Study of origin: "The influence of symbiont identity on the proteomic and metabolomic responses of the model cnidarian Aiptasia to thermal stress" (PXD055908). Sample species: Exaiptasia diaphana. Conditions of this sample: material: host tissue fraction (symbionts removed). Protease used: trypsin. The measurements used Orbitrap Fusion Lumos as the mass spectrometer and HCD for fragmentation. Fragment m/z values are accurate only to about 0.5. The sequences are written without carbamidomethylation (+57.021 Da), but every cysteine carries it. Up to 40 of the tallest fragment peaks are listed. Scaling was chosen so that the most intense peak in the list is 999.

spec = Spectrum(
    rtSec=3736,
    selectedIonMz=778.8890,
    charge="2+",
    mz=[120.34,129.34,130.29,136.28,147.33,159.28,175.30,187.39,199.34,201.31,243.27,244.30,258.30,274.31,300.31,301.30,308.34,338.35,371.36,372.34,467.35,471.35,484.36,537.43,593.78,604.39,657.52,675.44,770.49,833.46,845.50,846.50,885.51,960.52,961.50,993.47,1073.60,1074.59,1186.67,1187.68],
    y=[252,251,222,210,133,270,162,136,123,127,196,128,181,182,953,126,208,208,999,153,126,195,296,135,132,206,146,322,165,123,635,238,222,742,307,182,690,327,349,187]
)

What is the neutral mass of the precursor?
By the relation M = (m/z − 1.00728) × 2, M is 1555.763 Da.

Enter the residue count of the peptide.
Peptide length = 14 residues.

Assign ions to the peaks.
- 136.28: imm(Y)
- 175.30: y1+
- 243.27: b2+
- 300.31: b3+
- 338.35: y2+
- 371.36: b4+
- 372.34: b4+ M+1
- 467.35: y3+
- 484.36: b5+
- 537.43: y9++
- 604.39: y4+
- 675.44: y5+
- 845.50: y7+
- 846.50: y7+ M+1
- 960.52: y8+
- 961.50: y8+ M+1
- 1073.60: y9+
- 1074.59: y9+ M+1
- 1186.67: y10+
- 1187.68: y10+ M+1

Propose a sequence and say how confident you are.
(ac)-AEGALLDGIAHEYR
Probability correct: 0.99

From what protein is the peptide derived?
N-acetylphosphatidylethanolamine-hydrolyzing phospholipase D (A0A913XI89), residues 2 to 15.

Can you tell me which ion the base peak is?
The signal at m/z 371.36 is annotated b4+: the first 4 residues (AEGA), charge 1+.

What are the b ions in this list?
b2, b3, b4 and b5.